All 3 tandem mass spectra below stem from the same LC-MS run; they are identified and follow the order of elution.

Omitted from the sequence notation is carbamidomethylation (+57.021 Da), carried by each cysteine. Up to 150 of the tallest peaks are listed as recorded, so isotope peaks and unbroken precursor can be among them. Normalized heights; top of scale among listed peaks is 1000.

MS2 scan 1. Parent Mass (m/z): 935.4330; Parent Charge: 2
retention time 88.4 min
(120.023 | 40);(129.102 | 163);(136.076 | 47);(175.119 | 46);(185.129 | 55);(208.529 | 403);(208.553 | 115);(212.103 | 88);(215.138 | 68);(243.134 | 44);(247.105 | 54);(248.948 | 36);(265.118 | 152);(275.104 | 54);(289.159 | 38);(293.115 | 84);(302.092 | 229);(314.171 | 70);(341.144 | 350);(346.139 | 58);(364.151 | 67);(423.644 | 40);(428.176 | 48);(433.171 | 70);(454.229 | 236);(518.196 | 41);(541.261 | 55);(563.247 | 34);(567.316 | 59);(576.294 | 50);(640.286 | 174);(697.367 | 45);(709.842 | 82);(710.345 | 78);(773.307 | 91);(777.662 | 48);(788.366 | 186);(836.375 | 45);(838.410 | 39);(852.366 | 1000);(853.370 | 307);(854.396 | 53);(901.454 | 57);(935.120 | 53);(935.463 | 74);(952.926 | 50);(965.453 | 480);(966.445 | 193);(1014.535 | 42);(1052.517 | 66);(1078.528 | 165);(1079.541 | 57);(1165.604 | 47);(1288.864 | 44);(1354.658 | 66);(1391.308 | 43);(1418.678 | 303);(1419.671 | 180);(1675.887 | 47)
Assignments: y1 +R 175.119; y2 +N 289.159; y5 +GFM(ox) 640.286; y7 +PD 852.366; y8 +L 965.453; y9 +I 1078.528; y12 +PNE 1418.678; y12++ 709.842; b2 +EY 293.115; b3 +A 364.151; y7-CH4SO 788.366; y8-CH4SO 901.454; y9-CH4SO 1014.535; b2-H2O 275.104; b3-H2O 346.139; b4-H2O 433.171; b7-H2O 773.307; a2 265.118; int(PN) 212.103; int(EI-CO) 215.138; int(EI) 243.134; int(PNE) 341.144; int(SPNE) 428.176; int(PNEI) 454.229; int(PNEIL) 567.316; immonium Y 136.076; y12++ M+1 710.345; y7 M+1 853.370; y9 M+1 1079.541; y12 M+1 1419.671
Assignment: EYASPNEILPDGFM(ox)NR picked at isotope +1 (almost certain, 99%)
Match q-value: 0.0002

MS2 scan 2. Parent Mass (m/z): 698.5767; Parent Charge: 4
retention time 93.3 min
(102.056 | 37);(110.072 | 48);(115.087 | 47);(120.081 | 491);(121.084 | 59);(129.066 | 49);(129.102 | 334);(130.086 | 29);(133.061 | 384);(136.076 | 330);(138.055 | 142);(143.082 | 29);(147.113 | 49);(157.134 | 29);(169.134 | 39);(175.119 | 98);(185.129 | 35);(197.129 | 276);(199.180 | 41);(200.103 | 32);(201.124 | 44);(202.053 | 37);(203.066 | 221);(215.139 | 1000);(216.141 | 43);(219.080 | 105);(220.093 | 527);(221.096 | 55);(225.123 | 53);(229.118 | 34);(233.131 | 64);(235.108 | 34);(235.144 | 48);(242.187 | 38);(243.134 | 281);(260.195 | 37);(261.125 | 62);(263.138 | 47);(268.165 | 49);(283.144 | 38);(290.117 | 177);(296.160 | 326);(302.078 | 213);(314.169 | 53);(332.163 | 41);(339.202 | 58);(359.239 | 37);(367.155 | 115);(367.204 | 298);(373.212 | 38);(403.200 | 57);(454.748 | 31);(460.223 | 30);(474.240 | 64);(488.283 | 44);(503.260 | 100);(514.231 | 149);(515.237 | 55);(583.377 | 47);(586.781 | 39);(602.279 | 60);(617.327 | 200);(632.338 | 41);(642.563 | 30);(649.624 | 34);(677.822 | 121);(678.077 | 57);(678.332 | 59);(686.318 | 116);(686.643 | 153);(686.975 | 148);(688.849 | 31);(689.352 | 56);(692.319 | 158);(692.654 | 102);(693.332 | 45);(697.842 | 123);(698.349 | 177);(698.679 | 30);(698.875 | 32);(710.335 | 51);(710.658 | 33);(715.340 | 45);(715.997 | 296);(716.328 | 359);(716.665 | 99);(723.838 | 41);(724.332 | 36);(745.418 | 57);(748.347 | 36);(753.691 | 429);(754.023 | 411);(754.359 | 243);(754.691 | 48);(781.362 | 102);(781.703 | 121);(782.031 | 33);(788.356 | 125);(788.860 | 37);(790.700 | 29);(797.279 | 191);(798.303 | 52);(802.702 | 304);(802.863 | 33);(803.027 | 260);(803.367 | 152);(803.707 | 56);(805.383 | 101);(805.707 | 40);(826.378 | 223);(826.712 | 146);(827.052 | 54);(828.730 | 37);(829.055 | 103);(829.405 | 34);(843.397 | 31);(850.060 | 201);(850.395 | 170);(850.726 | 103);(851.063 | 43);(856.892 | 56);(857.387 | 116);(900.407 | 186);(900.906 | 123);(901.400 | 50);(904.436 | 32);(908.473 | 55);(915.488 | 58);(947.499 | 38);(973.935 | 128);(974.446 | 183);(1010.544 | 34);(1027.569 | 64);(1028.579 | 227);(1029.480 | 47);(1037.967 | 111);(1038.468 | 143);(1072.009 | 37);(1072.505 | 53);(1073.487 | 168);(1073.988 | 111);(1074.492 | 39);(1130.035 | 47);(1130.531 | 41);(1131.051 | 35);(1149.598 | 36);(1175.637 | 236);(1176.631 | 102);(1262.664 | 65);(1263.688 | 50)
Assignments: y1 +R 175.119; y3 +IA 359.239; y4 +E 488.283; y5 +E 617.327; y6 +K 745.418; y6++ 373.212; y7 +Y 908.473; y7++ 454.748; y12++ 723.838; y14++ +HE 856.892; y15++ +S 900.407; y16++ +F 973.935; y16+++ 649.624; y17++ +Q 1037.967; y17+++ 692.319; y18++ +A 1073.487; y18+++ 715.997; y19++ +L 1130.035; y19+++ 753.691; y20+++ +M(ox) 802.702; y21+++ +A 826.378; y22+++ +A 850.060; b2 +EI 243.134; b3 +A 314.169; b15++ 788.356; b2-H2O 225.123; b3-H2O 296.160; b4-H2O 367.204; b5-H2O 514.231; b9-NH3 974.446; a1 102.056; a2 215.139; int(AA-CO) 115.087; int(AA) 143.082; int(IA-CO) 157.134; int(IA) 185.129; int(AQ) 200.103; int(AM(ox)) 219.080; int(M(ox)L-CO) 233.131; int(FS) 235.108; int(M(ox)L) 261.125; int(AAM(ox)) 290.117; int(AM(ox)L) 332.163; int(IAAM(ox)) 403.200; int(M(ox)LAQ) 460.223; immonium H 110.072; immonium F 120.081; immonium Y 136.076; immonium F M+1 121.084; a2 M+1 216.141; b5-H2O M+1 515.237; y17+++ M+1 692.654; y18+++ M+1 716.328; y18+++ M+2 716.665; y19+++ M+1 754.023; y19+++ M+2 754.359; y19+++ M+3 754.691; b15++ M+1 788.860; y21+++ M+1 826.712; y21+++ M+2 827.052; y22+++ M+1 850.395; y22+++ M+2 850.726; y22+++ M+3 851.063; y14++ M+1 857.387; y15++ M+1 900.906; y15++ M+2 901.400; y17++ M+1 1038.468; y18++ M+1 1073.988; y18++ M+2 1074.492; y19++ M+1 1130.531
Assignment: EIAAM(ox)LAQFSHESGSFCYKEEIAR picked at isotope +1 (almost certain, 99%)
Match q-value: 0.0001

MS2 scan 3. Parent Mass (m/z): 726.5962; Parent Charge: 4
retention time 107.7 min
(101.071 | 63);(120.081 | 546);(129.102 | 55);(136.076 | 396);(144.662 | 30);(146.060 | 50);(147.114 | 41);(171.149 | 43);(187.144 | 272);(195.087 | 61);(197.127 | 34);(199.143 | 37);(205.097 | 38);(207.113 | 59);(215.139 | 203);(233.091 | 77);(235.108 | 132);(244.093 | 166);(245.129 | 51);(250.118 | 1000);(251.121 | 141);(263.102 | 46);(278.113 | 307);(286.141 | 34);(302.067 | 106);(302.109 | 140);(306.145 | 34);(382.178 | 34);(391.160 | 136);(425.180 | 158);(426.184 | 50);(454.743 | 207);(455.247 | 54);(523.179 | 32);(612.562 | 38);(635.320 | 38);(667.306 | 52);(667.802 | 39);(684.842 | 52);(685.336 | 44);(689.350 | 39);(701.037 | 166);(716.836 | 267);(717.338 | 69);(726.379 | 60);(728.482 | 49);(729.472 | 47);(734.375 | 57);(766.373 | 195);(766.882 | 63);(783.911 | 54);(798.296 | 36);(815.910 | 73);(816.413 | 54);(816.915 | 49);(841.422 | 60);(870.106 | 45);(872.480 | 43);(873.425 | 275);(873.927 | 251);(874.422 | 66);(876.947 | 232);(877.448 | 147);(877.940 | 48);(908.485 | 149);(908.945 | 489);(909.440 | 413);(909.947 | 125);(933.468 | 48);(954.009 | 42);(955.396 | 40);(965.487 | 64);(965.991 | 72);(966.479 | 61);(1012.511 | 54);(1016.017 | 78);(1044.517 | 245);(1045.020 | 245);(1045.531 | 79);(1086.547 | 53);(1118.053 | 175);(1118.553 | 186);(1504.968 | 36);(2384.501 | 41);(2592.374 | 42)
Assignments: y7 908.485; y7++ 454.743; y10++ +M(ox)YD 667.306; y11++ +V 716.836; y12++ +V 766.373; y13++ +V 815.910; y14++ +D 873.425; y15++ +A 908.945; y16++ +I 965.487; y17++ +T 1016.017; y18++ +G 1044.517; y19++ +F 1118.053; b2 +NY 278.113; b3 +F 425.180; y11-CH4SO++ 684.842; y12-CH4SO++ 734.375; y13-CH4SO++ 783.911; y14-CH4SO++ 841.422; y15-CH4SO++ 876.947; b4-NH3 523.179; b8-H2O 955.396; a2 250.118; int(VV-CO) 171.149; int(TI-CO) 187.144; int(TI-H2O) 197.127; int(VV) 199.143; int(FG) 205.097; int(TI) 215.139; int(FD-CO) 235.108; int(DQ) 244.093; int(FD) 263.102; int(ADV) 286.141; int(FGT) 306.145; int(FDQ) 391.160; immonium Q 101.071; immonium F 120.081; immonium Y 136.076; a2 M+1 251.121; b3 M+1 426.184; y7++ M+1 455.247; y10++ M+1 667.802; y11++ M+1 717.338; y13++ M+1 816.413; y13++ M+2 816.915; y14++ M+1 873.927; y14++ M+2 874.422; y15-CH4SO++ M+1 877.448; y15++ M+1 909.440; y15++ M+2 909.947; y16++ M+1 965.991; y18++ M+1 1045.020; y18++ M+2 1045.531; y19++ M+1 1118.553
Assignment: NYFDQFGTIADVVVM(ox)YDHNTQRPR picked at isotope +1 (almost certain, 99%)
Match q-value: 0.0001

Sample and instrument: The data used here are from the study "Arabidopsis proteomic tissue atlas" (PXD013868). Sample species: Arabidopsis thaliana. Sample details: strain: Columbia-0; genotype: wild type. Digestion: trypsin. Acquisition: HCD on Q Exactive HF.